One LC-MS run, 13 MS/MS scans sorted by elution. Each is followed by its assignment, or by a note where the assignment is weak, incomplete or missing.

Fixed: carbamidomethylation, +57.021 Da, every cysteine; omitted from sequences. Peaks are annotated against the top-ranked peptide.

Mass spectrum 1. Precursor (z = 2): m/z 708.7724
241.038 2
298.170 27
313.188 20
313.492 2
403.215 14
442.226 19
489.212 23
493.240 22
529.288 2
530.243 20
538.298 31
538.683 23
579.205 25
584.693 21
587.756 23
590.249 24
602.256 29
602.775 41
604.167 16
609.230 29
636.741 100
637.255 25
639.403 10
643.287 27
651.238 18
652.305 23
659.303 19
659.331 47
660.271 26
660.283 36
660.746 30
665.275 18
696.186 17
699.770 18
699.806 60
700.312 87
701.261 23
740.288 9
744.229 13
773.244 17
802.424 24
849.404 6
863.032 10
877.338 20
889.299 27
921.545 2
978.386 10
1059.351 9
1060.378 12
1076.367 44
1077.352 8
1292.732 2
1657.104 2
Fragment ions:
y9	1076.367
y9^2+	538.683
y11^2+	636.741
b5	442.226
b12^2+	651.238
y8-H3PO4	877.338
y9-H3PO4	978.386
y11-H3PO4^2+	587.756
precursor-H2O^2+	699.770
Call: GSPVTSDDSHHT(+79.97)P - uncertain, 50% / GSPVTSDDS(+79.97)HHTP - outside chance, 35%
Organism: Homo sapiens
Measured neutral mass: 1415.530 Da

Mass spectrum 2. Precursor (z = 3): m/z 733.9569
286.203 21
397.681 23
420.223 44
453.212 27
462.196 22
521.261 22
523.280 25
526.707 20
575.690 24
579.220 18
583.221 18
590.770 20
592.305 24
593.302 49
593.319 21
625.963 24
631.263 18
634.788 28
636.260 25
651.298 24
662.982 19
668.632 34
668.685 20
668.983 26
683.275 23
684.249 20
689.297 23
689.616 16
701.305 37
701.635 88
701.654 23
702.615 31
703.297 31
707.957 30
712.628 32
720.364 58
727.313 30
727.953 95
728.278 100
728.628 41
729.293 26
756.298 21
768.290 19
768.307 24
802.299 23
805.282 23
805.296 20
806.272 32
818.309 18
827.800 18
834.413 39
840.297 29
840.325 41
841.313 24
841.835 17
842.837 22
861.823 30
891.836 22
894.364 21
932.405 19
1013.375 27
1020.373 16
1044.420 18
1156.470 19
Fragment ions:
y4	420.223
y5	521.261
y6	592.305
y7	720.364
y8	834.413
b8^2+	575.690
b13^2+	840.297
b17^2+	1013.375
y13-H3PO4^2+	689.297
y13-H2O^2+	729.293
b7-H3PO4^2+	462.196
b8-H3PO4^2+	526.707
b14-H3PO4^2+	841.835
precursor-H3PO4^3+	701.305
precursor-H2O^3+	727.953
precursor-NH3^3+	728.278
precursor-H3PO4^3+ isotope	701.635
Call: KRS(+79.97)WSS(+79.97)EEESNQATGTSR - outside chance, 30% / KRSWS(+79.97)S(+79.97)EEESNQATGTSR - outside chance, 30% / KRS(+79.97)WS(+79.97)SEEESNQATGTSR - outside chance, 20% / KRS(+79.97)WSSEEES(+79.97)NQATGTSR - outside chance, 5%
Organism: Homo sapiens
Measured neutral mass: 2198.849 Da

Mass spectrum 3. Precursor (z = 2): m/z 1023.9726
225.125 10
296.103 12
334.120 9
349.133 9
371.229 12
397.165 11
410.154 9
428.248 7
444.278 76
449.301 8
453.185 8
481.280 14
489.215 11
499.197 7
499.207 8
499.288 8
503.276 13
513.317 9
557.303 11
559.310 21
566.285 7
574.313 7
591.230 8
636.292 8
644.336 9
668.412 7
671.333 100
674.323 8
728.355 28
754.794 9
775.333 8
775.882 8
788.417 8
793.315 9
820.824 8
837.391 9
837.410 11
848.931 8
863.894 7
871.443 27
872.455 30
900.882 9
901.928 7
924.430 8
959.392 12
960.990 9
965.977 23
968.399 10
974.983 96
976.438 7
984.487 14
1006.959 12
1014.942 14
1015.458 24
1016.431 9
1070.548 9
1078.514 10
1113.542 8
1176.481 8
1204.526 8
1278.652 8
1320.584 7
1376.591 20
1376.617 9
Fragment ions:
y4	444.278
y5	559.310
y8	871.443
y13	1376.617
b3	371.229
b4	499.288
b6	671.333
b7	728.355
b11	1176.481
y11-H2O	1204.526
y13-H3PO4	1278.652
b4-H2O	481.280
b11-H3PO4	1078.514
b15-H2O^2+	793.315
b18-H3PO4^2+	901.928
precursor-H3PO4^2+	974.983
precursor-NH3^2+	1015.458
Call: KELQGDGPPSS(+79.97)PTNDPTVK - favoured, 70% / KELQGDGPPS(+79.97)SPTNDPTVK - outside chance, 20%
Organism: Homo sapiens
Measured neutral mass: 2045.931 Da

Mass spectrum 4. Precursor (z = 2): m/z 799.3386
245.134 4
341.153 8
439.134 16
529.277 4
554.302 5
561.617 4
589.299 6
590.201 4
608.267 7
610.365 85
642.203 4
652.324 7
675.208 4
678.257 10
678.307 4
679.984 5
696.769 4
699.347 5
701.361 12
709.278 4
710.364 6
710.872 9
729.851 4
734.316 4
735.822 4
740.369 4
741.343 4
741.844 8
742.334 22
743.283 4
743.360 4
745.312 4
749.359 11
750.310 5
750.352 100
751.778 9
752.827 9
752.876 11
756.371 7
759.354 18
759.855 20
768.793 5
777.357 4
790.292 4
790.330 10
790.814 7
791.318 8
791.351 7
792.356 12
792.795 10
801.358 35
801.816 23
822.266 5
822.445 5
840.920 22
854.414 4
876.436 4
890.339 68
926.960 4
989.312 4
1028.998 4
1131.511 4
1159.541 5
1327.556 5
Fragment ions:
y5	610.365
y10	1159.541
y12^2+	741.844
b3	439.134
b6	678.257
y7-H3PO4	822.445
b3-H3PO4	341.153
b5-NH3	590.201
b7-NH3	790.292
b8-H3PO4	890.339
precursor-H3PO4^2+	750.352
precursor-H2O^2+	790.330
precursor-NH3^2+	790.814
precursor-NH3^2+ isotope	791.318
Call: DRS(+79.97)PAAET(+79.97)PPLQR - probable, 90%
Mass error: -4.5 ppm
Explained intensity: 46%
Bond coverage: 4 of 12
Organism: Homo sapiens
Measured neutral mass: 1596.663 Da

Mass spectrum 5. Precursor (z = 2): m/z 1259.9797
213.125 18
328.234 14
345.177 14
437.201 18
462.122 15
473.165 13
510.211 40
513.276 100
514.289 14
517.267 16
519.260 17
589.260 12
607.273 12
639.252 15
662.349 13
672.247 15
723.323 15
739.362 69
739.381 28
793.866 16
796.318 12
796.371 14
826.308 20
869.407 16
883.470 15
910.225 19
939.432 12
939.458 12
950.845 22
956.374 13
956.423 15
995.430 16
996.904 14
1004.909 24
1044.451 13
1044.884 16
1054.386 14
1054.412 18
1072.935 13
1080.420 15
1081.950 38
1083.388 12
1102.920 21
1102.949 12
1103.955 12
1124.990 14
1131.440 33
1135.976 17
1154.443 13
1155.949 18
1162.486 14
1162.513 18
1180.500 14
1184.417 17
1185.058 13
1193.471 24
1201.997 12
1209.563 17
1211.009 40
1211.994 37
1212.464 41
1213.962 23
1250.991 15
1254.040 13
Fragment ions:
y5	513.276
y7	739.381
y9	939.458
b5	510.211
b6	607.273
b10	1083.388
y19-H3PO4^2+	956.374
y20-H3PO4^2+	1004.909
y20-H2O^2+	1044.884
y22-H3PO4^2+	1081.950
b6-H2O	589.260
b12-H2O	1193.471
precursor-H3PO4^2+	1211.009
precursor-H2O^2+	1250.991
Call: EEGPPPPS(+79.97)PDGASS(+79.97)DAEPEPPSGR - uncertain, 40% / EEGPPPPSPDGAS(+79.97)S(+79.97)DAEPEPPSGR - outside chance, 30% / EEGPPPPS(+79.97)PDGAS(+79.97)SDAEPEPPSGR - outside chance, 20%
Organism: Homo sapiens
Measured neutral mass: 2517.945 Da

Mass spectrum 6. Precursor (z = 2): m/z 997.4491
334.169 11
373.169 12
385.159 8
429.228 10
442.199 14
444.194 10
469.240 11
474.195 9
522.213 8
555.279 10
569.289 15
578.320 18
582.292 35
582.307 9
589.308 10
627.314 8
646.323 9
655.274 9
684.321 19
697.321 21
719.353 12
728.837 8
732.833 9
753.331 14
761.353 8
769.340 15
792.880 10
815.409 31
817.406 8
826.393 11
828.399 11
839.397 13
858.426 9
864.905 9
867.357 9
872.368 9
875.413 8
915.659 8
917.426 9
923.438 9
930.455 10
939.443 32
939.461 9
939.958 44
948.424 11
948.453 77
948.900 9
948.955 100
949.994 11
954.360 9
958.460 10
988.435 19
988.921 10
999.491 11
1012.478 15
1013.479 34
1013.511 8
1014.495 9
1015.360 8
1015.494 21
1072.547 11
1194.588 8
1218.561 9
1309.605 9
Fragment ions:
y5	582.307
y6	697.321
y9	1012.478
b7	815.409
y7-H2O	826.393
y11-H3PO4	1194.588
y12-H3PO4	1309.605
b5-H2O	569.289
b6-H2O	684.321
b16-H3PO4^2+	875.413
precursor-H3PO4^2+	948.453
precursor-H2O^2+	988.435
precursor-NH3^2+	988.921
int(KED)	373.169
precursor-H3PO4^2+ isotope	948.955
Call: ELSKEDLS(+79.97)PAFDHSPNK - probable, 90%
Mass error: +0.3 ppm
Explained intensity: 38%
Bond coverage: 4 of 16
Organism: Homo sapiens
Measured neutral mass: 1992.884 Da

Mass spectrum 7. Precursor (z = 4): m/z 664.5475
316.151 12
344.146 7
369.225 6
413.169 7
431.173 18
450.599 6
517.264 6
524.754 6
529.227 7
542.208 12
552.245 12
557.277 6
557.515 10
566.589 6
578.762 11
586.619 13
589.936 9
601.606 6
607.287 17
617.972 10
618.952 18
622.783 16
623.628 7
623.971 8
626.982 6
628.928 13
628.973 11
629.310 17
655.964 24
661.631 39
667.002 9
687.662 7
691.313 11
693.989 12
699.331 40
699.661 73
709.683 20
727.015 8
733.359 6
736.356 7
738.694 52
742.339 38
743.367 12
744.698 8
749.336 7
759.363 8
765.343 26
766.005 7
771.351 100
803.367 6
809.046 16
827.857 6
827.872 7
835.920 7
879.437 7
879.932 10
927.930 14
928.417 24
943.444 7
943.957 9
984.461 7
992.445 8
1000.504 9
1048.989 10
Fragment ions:
y3	369.225
y10^2+	622.783
y11^2+	691.313
y14^2+	827.857
y14^3+	552.245
y15^3+	589.936
y16^2+	927.930
y16^3+	618.952
y17^3+	661.631
y18^3+	699.331
y19^3+	742.339
y20^3+	771.351
y20^4+	578.762
y21^3+	809.046
b3	344.146
b4	431.173
y13-H3PO4^2+	743.367
b4-H2O	413.169
b5-H2O	542.208
b9-NH3	984.461
a3	316.151
y18^3+ isotope	699.661
Call: DDISEIQSLASDHSGRS(+79.97)HDRPPR - uncertain, 50% / DDISEIQSLASDHS(+79.97)GRSHDRPPR - uncertain, 45%
Organism: Homo sapiens
Measured neutral mass: 2654.161 Da

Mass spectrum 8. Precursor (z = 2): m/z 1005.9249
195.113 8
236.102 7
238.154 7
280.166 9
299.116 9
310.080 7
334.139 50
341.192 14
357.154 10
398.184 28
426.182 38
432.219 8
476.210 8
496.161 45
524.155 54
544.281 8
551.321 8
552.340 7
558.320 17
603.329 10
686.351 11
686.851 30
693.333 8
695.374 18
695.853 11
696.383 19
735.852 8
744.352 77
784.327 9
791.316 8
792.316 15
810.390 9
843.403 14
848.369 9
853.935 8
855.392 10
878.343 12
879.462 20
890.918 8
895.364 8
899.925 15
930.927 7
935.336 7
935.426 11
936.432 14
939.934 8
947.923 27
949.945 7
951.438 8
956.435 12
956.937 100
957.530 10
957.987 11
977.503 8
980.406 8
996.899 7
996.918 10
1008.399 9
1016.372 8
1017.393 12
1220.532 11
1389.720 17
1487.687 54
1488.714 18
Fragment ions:
y3	341.192
y5	551.321
y7	695.374
y9	879.462
y12	1220.532
y15	1487.687
y15^2+	744.352
b4	524.155
b7	791.316
b8	878.343
y15-H3PO4	1389.720
b4-H3PO4	426.182
b7-H3PO4	693.333
b17-H2O^2+	895.364
a4	496.161
precursor-H3PO4^2+	956.937
precursor-H2O^2+	996.918
Call: CS(+79.97)PVPGLSSS(+79.97)PSGSPLHGK - uncertain, 60% / CS(+79.97)PVPGLSS(+79.97)SPSGSPLHGK - outside chance, 20% / CS(+79.97)PVPGLS(+79.97)SSPSGSPLHGK - outside chance, 10%
Organism: Homo sapiens
Measured neutral mass: 2009.835 Da

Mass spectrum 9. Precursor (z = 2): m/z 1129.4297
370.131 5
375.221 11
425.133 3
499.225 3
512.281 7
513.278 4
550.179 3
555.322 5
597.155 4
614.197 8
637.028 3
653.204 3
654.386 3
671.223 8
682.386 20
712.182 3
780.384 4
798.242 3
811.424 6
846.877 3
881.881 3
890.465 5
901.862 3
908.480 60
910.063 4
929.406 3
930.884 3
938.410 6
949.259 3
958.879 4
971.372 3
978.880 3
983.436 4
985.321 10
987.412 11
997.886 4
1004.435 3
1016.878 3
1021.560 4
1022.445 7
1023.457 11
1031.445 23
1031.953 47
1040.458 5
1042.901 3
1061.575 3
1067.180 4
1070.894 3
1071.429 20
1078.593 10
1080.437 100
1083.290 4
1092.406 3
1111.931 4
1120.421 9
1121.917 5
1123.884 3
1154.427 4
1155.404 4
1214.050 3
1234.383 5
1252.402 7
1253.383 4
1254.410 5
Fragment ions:
y3	375.221
y4	512.281
y6	682.386
y7	811.424
y8	908.480
y9	1021.560
y10	1078.593
b6	597.155
b7	712.182
y8-H2O	890.465
y10-NH3	1061.575
y16-H3PO4^2+	846.877
y19-H3PO4^2+	987.412
y20-NH3^2+	1092.406
b5-H3PO4	370.131
b7-H3PO4	614.197
b8-H3PO4	671.223
b13-H3PO4	1252.402
precursor-H3PO4^2+	1080.437
precursor-H2O^2+	1120.421
Call: GEGGS(+79.97)EDGS(+79.97)EDGLPEGIHLDK - secure, 99%
Mass error: -0.6 ppm
Explained intensity: 53%
Bond coverage: 9 of 20
Organism: Homo sapiens
Measured neutral mass: 2256.845 Da

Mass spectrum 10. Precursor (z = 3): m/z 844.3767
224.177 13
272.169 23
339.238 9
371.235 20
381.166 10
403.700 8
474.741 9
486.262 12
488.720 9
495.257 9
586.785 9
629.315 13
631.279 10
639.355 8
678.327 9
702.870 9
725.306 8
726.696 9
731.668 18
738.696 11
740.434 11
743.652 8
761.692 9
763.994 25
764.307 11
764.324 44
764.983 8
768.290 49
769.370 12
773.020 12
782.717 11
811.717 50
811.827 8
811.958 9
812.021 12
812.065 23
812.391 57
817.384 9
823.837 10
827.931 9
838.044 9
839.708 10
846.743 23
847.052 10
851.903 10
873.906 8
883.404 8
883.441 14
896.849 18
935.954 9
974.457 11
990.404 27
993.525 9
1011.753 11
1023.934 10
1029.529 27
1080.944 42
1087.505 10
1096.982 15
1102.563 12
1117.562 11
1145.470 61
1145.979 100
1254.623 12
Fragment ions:
y2	272.169
y3	371.235
y4	486.262
y6	768.290
y14^2+	896.849
y19^2+	1145.470
b3	339.238
b12^2+	702.870
b18^2+	1080.944
b2-H2O	224.177
b15-NH3^2+	873.906
precursor-H3PO4^3+	811.717
y19^2+ isotope	1145.979
Call: KLPVDSVFNKFEDEDS(+79.97)DDVPR - probable, 90%
Mass error: -7.2 ppm
Explained intensity: 38%
Bond coverage: 8 of 20
Organism: Homo sapiens
Measured neutral mass: 2530.108 Da

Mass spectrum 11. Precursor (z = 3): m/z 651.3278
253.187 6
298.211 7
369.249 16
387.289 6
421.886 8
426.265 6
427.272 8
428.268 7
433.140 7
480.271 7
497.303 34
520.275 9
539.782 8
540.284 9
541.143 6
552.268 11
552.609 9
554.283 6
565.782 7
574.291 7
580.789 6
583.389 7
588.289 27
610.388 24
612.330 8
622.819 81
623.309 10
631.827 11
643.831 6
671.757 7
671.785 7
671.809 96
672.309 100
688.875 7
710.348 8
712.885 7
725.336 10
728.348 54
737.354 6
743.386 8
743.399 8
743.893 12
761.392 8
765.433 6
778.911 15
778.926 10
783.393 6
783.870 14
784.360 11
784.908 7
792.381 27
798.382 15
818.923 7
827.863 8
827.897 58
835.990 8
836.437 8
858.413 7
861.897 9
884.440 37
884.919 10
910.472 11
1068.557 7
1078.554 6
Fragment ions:
y7	910.472
y9	1078.554
y9^2+	539.782
y11^2+	671.809
y12^2+	728.348
y13^2+	792.381
y14^2+	827.897
y14^3+	552.268
y15^2+	884.440
b3	298.211
b4	369.249
b5	497.303
b6	610.388
y10-H3PO4^2+	574.291
y11-H3PO4^2+	622.819
y13-H3PO4^2+	743.399
y13-NH3^2+	783.870
y14-H3PO4^2+	778.911
y9^2+ isotope	540.284
y11^2+ isotope	672.309
Call: ALIAQLPS(+79.97)PAIDHEQLR - secure, 99%
Mass error: -16.0 ppm
Explained intensity: 63%
Bond coverage: 7 of 16
Organism: Homo sapiens
Measured neutral mass: 1950.962 Da

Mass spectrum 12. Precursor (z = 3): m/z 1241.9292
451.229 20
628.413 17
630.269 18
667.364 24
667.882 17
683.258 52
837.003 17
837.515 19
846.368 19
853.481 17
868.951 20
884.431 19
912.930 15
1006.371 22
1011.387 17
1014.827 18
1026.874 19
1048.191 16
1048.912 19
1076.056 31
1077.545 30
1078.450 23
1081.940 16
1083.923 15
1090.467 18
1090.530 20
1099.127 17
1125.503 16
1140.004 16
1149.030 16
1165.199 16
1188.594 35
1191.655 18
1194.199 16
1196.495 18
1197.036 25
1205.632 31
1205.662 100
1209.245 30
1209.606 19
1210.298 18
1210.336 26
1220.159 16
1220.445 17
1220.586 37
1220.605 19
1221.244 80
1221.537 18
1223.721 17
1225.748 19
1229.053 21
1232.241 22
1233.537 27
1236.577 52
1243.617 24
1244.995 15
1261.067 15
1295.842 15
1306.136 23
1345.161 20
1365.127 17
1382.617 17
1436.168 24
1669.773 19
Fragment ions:
y11	1205.662
y15^2+	837.003
b6	683.258
b25^2+	1436.168
b19-H3PO4^2+	1090.467
precursor-H3PO4^3+	1209.245
precursor-CH4SO^3+	1220.586
Call: GSYM(+15.99)EVEDNRS(+79.97)QVETDDLILKPGVVHVIDVDR - outside chance, 25% / GS(+79.97)YM(+15.99)EVEDNRSQVETDDLILKPGVVHVIDVDR - outside chance, 20% / GSYM(+15.99)EVEDNRSQVET(+79.97)DDLILKPGVVHVIDVDR - outside chance, 10%
Measured neutral mass: 3722.766 Da

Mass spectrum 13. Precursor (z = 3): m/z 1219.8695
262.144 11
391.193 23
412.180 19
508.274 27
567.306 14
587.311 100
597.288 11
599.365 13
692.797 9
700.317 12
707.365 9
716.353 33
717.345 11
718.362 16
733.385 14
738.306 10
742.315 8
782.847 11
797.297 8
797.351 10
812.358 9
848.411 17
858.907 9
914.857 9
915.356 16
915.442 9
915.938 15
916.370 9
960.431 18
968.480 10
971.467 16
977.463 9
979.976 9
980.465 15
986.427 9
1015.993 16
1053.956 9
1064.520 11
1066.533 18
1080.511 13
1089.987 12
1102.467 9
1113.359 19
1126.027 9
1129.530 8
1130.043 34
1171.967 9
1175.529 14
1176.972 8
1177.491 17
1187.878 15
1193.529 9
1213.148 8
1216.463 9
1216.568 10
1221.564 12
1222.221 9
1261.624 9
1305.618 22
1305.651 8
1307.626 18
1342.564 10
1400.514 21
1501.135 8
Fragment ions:
y3	391.193
y5	587.311
y6	716.353
y12	1400.514
y16^2+	914.857
b5	508.274
b8	733.385
b9	848.411
b13	1305.618
int(PADQ)	412.180
int(PEQLE)	597.288
y16^2+ isotope	915.356
Call: APEPLGPADQSELGPEQLEAEVGESS(+79.97)DEEPVESR - uncertain, 60% / APEPLGPADQSELGPEQLEAEVGES(+79.97)SDEEPVESR - outside chance, 30%
Organism: Homo sapiens
Measured neutral mass: 3656.587 Da

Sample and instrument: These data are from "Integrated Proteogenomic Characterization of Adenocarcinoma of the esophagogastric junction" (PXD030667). Material from Homo sapiens was analysed. Protein digestion was performed with trypsin. Measured on autoflex.